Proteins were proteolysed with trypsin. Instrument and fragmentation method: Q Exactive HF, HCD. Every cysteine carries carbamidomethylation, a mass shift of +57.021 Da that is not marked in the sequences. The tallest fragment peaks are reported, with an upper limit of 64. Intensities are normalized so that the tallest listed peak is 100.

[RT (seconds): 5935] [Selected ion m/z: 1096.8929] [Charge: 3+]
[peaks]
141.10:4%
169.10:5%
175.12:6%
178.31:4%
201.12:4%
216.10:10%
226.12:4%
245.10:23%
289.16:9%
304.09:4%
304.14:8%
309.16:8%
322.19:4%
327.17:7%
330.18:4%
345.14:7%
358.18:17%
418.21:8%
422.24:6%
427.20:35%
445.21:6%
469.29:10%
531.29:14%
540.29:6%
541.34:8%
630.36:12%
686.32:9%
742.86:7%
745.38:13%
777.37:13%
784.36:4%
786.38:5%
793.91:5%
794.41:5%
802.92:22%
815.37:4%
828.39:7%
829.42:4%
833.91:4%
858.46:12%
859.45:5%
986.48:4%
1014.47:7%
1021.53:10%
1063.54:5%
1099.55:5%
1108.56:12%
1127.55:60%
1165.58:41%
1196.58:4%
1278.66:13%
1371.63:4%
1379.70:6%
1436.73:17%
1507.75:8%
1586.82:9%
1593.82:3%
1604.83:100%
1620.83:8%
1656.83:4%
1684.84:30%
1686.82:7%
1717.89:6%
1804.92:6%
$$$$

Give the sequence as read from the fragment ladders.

With a charge of 3+, the precursor at m/z 1096.8929 amounts to 3287.657 Da as a neutral molecule.

y ladder, read from the C-terminal end, beginning with water plus a proton (19.018):
y1 175.12: +156.10 = R
y2 289.16: +114.04 = N
y3 418.21: +129.05 = E
y4 531.29: +113.08 = L/I
y5 630.36: +99.07 = V
y6 745.38: +115.02 = D
y7 858.46: +113.08 = L/I
y8 1021.53: +163.07 = Y
y9 1108.56: +87.03 = S
y10 1165.58: +57.02 = G
y11 1278.66: +113.08 = L/I
y12 1379.70: +101.04 = T
y13 1436.73: +57.03 = G
y14 1507.75: +71.02 = A
y16 1717.89: +210.14 = a mass that would fit L/I + P
y17 1804.92: +87.03 = S
Delta mass, final y ion to intact peptide (MH+): 1483.74 = a gap that this step does not resolve

b ladder, read from the N-terminal end, beginning with a proton (1.007):
b? 469.29: +468.28 = a gap that this step does not resolve
b? 828.39: +359.10 = a gap that this step does not resolve
b? 1014.47: +186.08 = a mass that would fit W, or A + D, or E + G
b? 1127.55: +113.08 = L/I
b? 1371.63: +244.08 = a mass that would fit D + E, or M(+15.99) + P
b? 1684.84: +313.21 = a gap that this step does not resolve

Given the precursor mass, the b ion at 1371.63 and the y ion at 1804.92 break bonds that are 113.12 apart: L/I
Given the precursor mass, the b ion at 1684.84 and the y ion at 1717.89 break bonds that are 113.06 apart: L/I
Given the precursor mass, the b ion at 1684.84 and the y ion at 1507.75 break bonds that are 97.08 apart: P

These steps get as far as <468.28><359.10><186.08>L<244.08>LSLPAGTLGSYLDVLENR, leaving the gaps open. I and L are not distinguished.

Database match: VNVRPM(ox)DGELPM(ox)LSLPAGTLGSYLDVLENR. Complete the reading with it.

- VNVR: calculated 468.281, observed 468.28
- PM(ox)D: calculated 359.115, observed 359.10
- GE: calculated 186.064, observed 186.08
- PM(ox): calculated 244.088, observed 244.08
Its calculated mass is 3287.653 Da, and the precursor gives 3287.657.

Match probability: 99%
Fragment assignments: 141.10 (internal-PA-CO), 169.10 (internal-PA), 175.12 (y_1), 201.12 (internal-LS), 226.12 (internal-PAG), 245.10 (internal-PM(ox)), 289.16 (y_2), 327.17 (internal-PAGT), 358.18 (internal-LPM(ox)), 418.21 (y_3), 445.21 (internal-PM(ox)LS), 469.29 (b_4), 531.29 (y_4), 630.36 (y_5), 686.32 (b_12²⁺), 742.86 (b_13²⁺), 745.38 (y_6), 777.37 (b_14-H2O²⁺), 786.38 (b_14²⁺), 793.91 (y_15-H2O²⁺), 794.41 (y_15-NH3²⁺), 802.92 (y_15²⁺), 828.39 (b_7), 833.91 (b_15-H2O²⁺), 858.46 (y_7), 859.45 (y_16²⁺), 1014.47 (b_9), 1021.53 (y_8), 1099.55 (a_10), 1108.56 (y_9), 1127.55 (b_10), 1165.58 (y_10), 1278.66 (y_11), 1371.63 (b_12), 1379.70 (y_12), 1436.73 (y_13), 1507.75 (y_14), 1586.82 (y_15-H2O), 1604.83 (y_15), 1620.83 (b_15-CH4SO), 1656.83 (a_15), 1684.84 (b_15), 1717.89 (y_16), 1804.92 (y_17)